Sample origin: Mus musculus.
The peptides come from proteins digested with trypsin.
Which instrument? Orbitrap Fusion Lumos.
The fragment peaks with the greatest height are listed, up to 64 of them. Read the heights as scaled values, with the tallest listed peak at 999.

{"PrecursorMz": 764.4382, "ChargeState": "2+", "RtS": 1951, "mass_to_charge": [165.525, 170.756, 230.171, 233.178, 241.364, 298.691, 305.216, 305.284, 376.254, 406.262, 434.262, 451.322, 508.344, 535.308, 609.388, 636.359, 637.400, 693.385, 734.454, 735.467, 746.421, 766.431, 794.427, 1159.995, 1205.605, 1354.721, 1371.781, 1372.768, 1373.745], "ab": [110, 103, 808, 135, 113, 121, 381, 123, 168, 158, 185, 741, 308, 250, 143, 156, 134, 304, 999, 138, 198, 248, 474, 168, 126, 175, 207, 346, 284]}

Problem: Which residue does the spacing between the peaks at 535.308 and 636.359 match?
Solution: The step is 101.051; threonine (T) has residue mass 101.048 and matches it.

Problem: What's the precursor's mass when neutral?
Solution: The neutral mass is 1526.862 Da, from (m/z − 1.00728) × 2.

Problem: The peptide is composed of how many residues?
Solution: 8 residues.

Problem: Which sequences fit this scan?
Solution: {"(tmtpro)-TETGTPWK(tmtpro)": "99%"}

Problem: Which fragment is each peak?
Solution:
305.216,intact tag
406.262,b1
451.322,y1
535.308,b2
636.359,b3
637.400,y2
693.385,b4
734.454,y3
766.431,a5
794.427,b5

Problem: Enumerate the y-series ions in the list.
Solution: y1, y2 and y3.

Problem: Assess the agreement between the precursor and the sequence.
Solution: A theoretical m/z of 764.4368 puts the error at +1.9 ppm.